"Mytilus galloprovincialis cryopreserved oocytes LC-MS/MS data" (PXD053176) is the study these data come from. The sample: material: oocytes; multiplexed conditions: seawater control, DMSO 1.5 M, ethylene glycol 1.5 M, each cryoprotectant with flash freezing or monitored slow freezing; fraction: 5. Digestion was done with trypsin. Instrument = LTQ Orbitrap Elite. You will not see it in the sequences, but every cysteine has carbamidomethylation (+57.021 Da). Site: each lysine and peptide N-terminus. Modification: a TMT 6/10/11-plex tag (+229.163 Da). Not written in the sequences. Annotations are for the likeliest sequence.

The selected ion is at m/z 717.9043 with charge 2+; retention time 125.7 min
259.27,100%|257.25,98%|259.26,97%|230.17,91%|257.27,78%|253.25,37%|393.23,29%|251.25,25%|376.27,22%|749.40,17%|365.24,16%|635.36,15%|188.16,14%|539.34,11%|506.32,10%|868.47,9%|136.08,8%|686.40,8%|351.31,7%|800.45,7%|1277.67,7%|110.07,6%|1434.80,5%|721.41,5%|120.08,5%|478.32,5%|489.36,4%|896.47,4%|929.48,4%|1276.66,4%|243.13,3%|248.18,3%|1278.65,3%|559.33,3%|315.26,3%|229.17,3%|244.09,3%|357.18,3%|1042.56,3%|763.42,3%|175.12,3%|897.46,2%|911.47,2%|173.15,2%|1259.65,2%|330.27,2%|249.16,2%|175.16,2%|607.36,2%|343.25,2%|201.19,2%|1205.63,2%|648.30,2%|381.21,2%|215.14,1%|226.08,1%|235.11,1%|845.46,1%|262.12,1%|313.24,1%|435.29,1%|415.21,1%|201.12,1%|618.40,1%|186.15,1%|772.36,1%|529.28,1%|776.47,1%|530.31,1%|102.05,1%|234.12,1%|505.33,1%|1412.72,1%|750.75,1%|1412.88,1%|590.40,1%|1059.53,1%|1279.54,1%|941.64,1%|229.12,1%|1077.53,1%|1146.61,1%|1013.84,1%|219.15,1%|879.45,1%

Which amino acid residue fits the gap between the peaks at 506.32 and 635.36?
A difference of 129.04 is observed; it matches glutamate (E), residue mass 129.04.

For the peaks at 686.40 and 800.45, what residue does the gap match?
The gap equals 114.05 and corresponds to asparagine (N), which has a residue mass of 114.04.

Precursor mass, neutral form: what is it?
1433.794 Da; that is (m/z − 1.00728) times 2.

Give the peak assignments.
immonium E = 102.05 | immonium F = 120.08 | immonium Y = 136.08 | cleaved tag = 230.17 | a1+ = 365.24 | y1+ = 376.27 | b1+ = 393.23 | a2+ = 478.32 | b2+ = 506.32 | y2+ = 539.34 | a3+ = 607.36 | b3+ = 635.36 | y3+ = 686.40 | a4+ = 721.41 | b4+ = 749.40 | y4+ = 800.45 | a5+ = 868.47 | b5-NH3+ = 879.45 | b5+ = 896.47 | y5-H2O+ = 911.47 | b6+ = 1059.53 | precursor+ = 1434.80

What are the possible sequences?
YLENFYK (prob. 0.99)

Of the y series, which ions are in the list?
y1, y2, y3 and y4.

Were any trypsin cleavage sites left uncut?
Missed sites: 0.

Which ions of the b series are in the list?
b1, b2, b3, b4, b5 and b6.

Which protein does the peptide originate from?
CD109 antigen (MGAL_10B063223, A0A8B6BTN2), residues 639 to 645.